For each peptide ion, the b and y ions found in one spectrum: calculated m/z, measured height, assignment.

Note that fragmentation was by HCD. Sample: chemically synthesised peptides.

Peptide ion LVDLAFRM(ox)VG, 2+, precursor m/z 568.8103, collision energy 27
175.108 31 y2+
213.160 484 b2+
322.143 19 y3+
328.187 491 b3+
348.679 9 y6++
405.221 18 y7++
408.242 22 b7++
441.271 67 b4+
462.734 14 y8++
478.244 109 y4+
481.760 131 b8++
512.308 56 b5+
531.294 19 b9++
625.313 351 y5+
659.376 9 b6+
696.350 458 y6+
809.434 183 y7+
815.477 30 b7+
924.461 999 y8+
962.513 63 b8+
1023.529 87 y9+

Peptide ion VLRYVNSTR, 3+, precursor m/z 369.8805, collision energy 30
175.119 183 y1+
182.103 3 y3++
185.134 8 b3++
213.160 20 b2+
276.167 59 y2+
363.199 213 y3+
369.261 121 b3+
448.241 324 y7++
477.242 319 y4+
504.783 999 y8++
532.324 127 b4+
576.310 46 y5+
631.393 54 b5+
739.373 95 y6+
745.436 15 b6+

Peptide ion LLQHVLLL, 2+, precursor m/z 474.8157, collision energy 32
132.102 503 y1+
227.175 126 b2+
245.186 297 y2+
246.650 13 b4++
296.184 80 b5++
352.726 26 b6++
355.234 54 b3+
358.270 3 y3+
418.274 3 y7++
457.338 3 y4+
492.293 342 b4+
591.361 999 b5+
594.397 25 y5+
704.445 687 b6+
722.456 18 y6+
817.529 79 b7+
835.540 15 y7+

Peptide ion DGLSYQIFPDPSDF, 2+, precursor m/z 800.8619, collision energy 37
166.086 693 y1+
281.113 281 y2+
286.140 219 b3+
368.145 116 y3+
373.172 175 b4+
465.198 999 y4+
536.235 104 b5+
580.225 104 y5+
677.278 306 y6+
777.378 78 b7+
824.346 276 y7+

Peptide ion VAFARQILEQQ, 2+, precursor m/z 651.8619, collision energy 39
147.076 999 y1+
171.113 281 b2+
273.163 41 b5++
275.135 130 y2+
318.181 90 b3+
337.193 54 b6++
389.218 30 b4+
393.735 15 b7++
404.178 10 y3+
450.277 2 b8++
517.262 3 y4+
545.319 182 b5+
673.378 187 b6+
786.462 201 b7+
899.546 158 b8+
914.505 21 y7+
985.543 34 y8+
1028.589 252 b9+
1132.611 51 y9+
1156.647 47 b10+
1203.648 18 y10+

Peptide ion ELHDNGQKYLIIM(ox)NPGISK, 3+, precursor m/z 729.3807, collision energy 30
147.113 147 y1+
234.145 528 y2+
251.155 51 y5++
347.229 120 y3+
380.193 316 b3+
404.250 37 y4+
438.236 44 y8++
461.723 56 b8++
495.220 62 b4+
501.303 999 y5+
543.254 490 b9++
599.796 512 b10++
609.263 116 b5+
615.346 504 y6+
656.338 209 b11++
666.284 145 b6+
696.900 122 y12++
762.381 628 y7+
786.398 49 b13++
794.343 437 b7+
843.419 145 b14++
846.461 162 y15++
875.466 999 y8+
903.975 227 y16++
920.457 134 b16++
922.438 260 b8+
972.504 212 y17++
976.999 50 b17++
988.550 902 y9+
1085.501 39 b9+
1101.634 398 y10+
1198.585 155 b10+
1264.697 233 y11+
1311.669 72 b11+